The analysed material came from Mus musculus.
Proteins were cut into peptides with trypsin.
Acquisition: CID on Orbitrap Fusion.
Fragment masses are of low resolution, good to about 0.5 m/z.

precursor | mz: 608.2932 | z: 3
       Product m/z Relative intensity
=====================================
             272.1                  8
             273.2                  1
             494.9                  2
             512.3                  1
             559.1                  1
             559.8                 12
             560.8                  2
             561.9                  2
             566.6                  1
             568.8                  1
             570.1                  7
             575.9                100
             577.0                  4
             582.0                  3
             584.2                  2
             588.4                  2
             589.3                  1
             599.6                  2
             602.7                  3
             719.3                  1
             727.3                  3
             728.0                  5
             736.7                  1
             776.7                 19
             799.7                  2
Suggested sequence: (+229.16)-RGS(+79.97)PEEATEREPR
Probability correct: 0.80
Lower-ranked matches: (+229.16)-RGSPEEAT(+79.97)EREPR (confidence 0.10)
The site of the modification is ambiguous.
Species: Mus musculus
Identified fragments under the best match:
mz,ion
272.1,y2
512.3,b3-H3PO4
575.9,precursor-H3PO4³⁺
727.3,b11-H3PO4²⁺
776.7,b11²⁺